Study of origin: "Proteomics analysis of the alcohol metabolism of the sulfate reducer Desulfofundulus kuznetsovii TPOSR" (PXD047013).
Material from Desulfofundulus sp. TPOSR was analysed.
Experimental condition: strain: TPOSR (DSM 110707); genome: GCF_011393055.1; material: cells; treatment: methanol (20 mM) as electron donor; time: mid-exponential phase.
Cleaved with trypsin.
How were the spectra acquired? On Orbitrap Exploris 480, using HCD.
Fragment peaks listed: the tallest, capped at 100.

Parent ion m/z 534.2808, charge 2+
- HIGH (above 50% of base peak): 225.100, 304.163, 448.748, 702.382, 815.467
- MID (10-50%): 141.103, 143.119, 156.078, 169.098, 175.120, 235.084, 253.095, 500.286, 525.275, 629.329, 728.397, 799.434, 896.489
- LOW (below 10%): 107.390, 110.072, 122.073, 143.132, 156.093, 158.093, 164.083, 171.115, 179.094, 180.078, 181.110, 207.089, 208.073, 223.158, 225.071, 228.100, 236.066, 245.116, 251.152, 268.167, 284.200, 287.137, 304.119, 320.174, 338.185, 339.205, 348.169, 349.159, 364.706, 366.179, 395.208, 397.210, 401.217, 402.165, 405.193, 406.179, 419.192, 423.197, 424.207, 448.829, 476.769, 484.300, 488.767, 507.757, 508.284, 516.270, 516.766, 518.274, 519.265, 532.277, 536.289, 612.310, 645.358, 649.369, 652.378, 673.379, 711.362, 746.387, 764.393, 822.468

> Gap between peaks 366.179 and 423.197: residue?
The difference is 57.018, which corresponds to glycine (G), residue mass 57.021.

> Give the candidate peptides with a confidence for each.
N[Deamidated]HLGLIDER
Probability correct: 99%
Alternative assignments: none close

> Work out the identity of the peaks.
m/z 110.072: imm(H)
m/z 143.119: int(LG-CO)
m/z 158.093: y1-NH3+
m/z 171.115: int(LG)
m/z 175.120: y1+
m/z 223.158: int(HL-CO)
m/z 225.100: a2+
m/z 235.084: b2-H2O+
m/z 236.066: b2-NH3+
m/z 251.152: int(HL)
m/z 253.095: b2+
m/z 284.200: int(LGL)
m/z 287.137: y2-NH3+
m/z 304.163: y2+
m/z 338.185: a3+
m/z 348.169: b3-H2O+
m/z 366.179: b3+
m/z 395.208: a4+
m/z 402.165: y3-NH3+
m/z 405.193: b4-H2O+
m/z 406.179: b4-NH3+
m/z 419.192: y3+
m/z 423.197: b4+
m/z 476.769: y8++
m/z 518.274: b5-H2O+
m/z 519.265: b5-NH3+
m/z 525.275: p-H2O++
m/z 532.277: y4+
m/z 536.289: b5+
m/z 645.358: y5+
m/z 649.369: b6+
m/z 702.382: y6+
m/z 746.387: b7-H2O+
m/z 764.393: b7+
m/z 815.467: y7+

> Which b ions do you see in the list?
b2, b3, b4, b5, b6 and b7.

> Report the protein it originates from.
Adenylyl-sulfate reductase subunit alpha (aprA, A0A6N7ITY8, Desulfofundulus thermobenzoicus), residues 304 to 312 (not unique: other genes encoding it, 2).